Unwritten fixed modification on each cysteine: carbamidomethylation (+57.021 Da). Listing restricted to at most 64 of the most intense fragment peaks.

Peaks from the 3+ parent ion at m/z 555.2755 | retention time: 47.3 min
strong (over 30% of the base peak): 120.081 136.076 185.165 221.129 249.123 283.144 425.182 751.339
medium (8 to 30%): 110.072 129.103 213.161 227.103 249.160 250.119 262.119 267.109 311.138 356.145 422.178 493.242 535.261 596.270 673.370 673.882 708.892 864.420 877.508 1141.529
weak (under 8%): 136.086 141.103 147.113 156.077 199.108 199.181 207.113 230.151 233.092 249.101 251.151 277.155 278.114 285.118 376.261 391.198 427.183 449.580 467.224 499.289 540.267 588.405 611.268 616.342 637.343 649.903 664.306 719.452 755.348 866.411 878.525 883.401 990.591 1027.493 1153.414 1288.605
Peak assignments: 156.077 is y1, 285.118 is y2, 422.178 is y3, 535.261 is y4, 664.306 is y5, 751.339 is y6, 864.420 is y7, 1027.493 is y8, 1141.529 is y9, 1288.605 is y10, 213.161 is b2, 637.343 is b5, 267.109 is y2-H2O, 185.165 is a2, 249.160 is internal-IY-CO, 250.119 is internal-NY-CO, 251.151 is internal-LH, 262.119 is internal-FN, 277.155 is internal-IY, 278.114 is internal-NY, 283.144 is internal-YF-CO, 311.138 is internal-YF, 391.198 is internal-NYL, 425.182 is internal-YFN, 467.224 is internal-SELH, 110.072 is immonium H, 120.081 is immonium F, 136.076 is immonium Y
Rank 1: VIYFNYLSELHEH (confidence 99%)
Modified residues: none; Elemental formula: C79H110N18O22; Calculated mass: 1662.8042 Da; Mass error: +0.3 ppm; Matched intensity: 63%; Bond coverage: 11 of 12; Protein's organism: Homo sapiens; Neutral mass: 1662.805 Da; Stretches of unproven order: V1-I2

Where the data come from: The origin of the sample is Homo sapiens. Ion dissociation was performed by HCD.